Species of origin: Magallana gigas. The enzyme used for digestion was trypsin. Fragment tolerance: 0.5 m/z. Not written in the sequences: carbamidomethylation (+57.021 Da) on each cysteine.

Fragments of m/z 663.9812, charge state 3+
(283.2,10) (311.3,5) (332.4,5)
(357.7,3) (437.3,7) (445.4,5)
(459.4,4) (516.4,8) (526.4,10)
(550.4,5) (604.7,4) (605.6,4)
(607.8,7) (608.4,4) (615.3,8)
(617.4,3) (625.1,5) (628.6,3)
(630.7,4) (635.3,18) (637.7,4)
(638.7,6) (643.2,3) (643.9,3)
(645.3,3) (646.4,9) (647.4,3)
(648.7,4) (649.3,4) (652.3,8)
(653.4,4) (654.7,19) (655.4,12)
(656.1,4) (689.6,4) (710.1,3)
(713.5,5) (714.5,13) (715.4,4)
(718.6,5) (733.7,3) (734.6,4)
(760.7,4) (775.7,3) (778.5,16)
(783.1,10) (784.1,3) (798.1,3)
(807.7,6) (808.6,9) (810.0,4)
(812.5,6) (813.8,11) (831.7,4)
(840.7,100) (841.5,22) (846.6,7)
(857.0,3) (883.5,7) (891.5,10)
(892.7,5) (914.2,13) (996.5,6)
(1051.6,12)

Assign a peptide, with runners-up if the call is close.
YFDEQVHEDLPPEIMK, probability 99%

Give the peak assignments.
283.2 [a2], 311.3 [b2], 617.4 [y5], 654.7 [y11^2], 714.5 [y6], 715.4 [y6 13C], 718.6 [y12^2], 783.1 [y13^2], 840.7 [y14^2], 857.0 [b14^2], 914.2 [y15^2]

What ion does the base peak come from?
m/z 840.7 is labelled y14^2, which refers to the last 14 residues (DEQVHEDLPPEIMK), charge 2+.

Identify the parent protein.
phosphoenolpyruvate carboxykinase (GTP) (A0A8W8KGD5), residues 633 to 648 (not unique: other genes encoding it, 4).

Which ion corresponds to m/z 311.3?
Ion: b2. m/z: 311.3. Corresponds to the first 2 residues (YF), charge 1+.